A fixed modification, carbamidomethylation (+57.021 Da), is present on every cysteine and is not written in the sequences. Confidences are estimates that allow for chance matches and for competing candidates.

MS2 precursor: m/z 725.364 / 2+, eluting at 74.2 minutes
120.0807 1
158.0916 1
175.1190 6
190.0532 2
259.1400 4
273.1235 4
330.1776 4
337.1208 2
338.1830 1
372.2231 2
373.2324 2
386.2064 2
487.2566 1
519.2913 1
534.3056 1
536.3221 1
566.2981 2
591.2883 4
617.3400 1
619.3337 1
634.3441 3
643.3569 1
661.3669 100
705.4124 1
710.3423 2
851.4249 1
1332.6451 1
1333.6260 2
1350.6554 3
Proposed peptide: (me2)-AQELEGLDVEYR (40%)
Peak labels:
- 158.0916: y1-NH3
- 175.1190: y1
- 338.1830: y2
- 566.2981: y4
- 851.4249: y7
- 1332.6451: y11-H2O
- 1333.6260: y11-NH3
- 1350.6554: y11

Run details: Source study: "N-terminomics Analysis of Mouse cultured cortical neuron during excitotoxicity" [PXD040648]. Species: Mus musculus. Experimental condition: strain: C57BL/6; material: primary cortical neurons (embryonic, 7 days in vitro); medium: neurobasal medium with B27; extract: N-terminal peptide enrichment (TAILS); fraction: fraction 1. Protease for the digest: trypsin. Mass spectrometer: LTQ Orbitrap. Fragmentation method: HCD.